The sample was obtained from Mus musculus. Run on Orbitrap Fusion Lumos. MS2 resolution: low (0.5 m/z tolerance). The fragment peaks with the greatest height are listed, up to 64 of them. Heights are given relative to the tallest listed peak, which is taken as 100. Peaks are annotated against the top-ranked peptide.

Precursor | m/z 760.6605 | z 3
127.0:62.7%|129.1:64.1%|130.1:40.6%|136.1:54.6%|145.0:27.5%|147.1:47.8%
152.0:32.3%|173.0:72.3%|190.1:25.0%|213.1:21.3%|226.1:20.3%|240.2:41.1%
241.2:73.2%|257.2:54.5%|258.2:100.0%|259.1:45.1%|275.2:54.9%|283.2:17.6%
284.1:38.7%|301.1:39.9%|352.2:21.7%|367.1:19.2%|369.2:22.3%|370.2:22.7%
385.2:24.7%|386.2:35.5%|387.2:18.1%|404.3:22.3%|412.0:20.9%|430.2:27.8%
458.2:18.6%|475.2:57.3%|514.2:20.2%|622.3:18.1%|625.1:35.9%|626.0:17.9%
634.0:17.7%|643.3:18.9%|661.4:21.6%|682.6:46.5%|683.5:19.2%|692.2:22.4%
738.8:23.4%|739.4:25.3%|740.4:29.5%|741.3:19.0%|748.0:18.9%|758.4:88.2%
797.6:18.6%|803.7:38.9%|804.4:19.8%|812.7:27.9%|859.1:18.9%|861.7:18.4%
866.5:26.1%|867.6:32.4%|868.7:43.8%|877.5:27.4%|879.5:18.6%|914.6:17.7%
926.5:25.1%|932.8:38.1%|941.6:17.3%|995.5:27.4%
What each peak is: y1+ +K at 147.1, y2+ +Q at 275.2, y3+ +E at 404.3, y4+ +A at 475.2, y6+ +GE at 661.4, y7+ +P at 758.4, y12++ at 682.6, y15++ +ELD at 861.7, b2+ +GD at 173.0, b3+ +Q at 301.1, b4+ +E at 430.2, y1-H2O+ at 129.1, y2-H2O+ at 257.2, y6-H2O+ at 643.3, y12-H3PO4++ at 634.0, y14-H3PO4++ at 748.0, y17-H3PO4++ at 941.6, b3-H2O+ at 283.2, b3-NH3+ at 284.1, a2+ at 145.0, y13++ or y7-H2O+ at 740.4
Potential peptides:
1. GDQEEELDRPVSS(ph)PGEAEQK, probability 85%
2. GDQEEELDRPVS(ph)SPGEAEQK, probability 15%
Too few site-determining ions to place the modification firmly.
Formula: C89H143N26O42P; Error: +0.3 ppm; Cleavages seen: 11 of 19; Protein match: Zinc finger ZZ-type and EF-hand domain-containing protein 1 (Zzef1, Q5SSH7); Order not shown by the fragments: G1-D2, E6-D8, R9-S13, G15-E16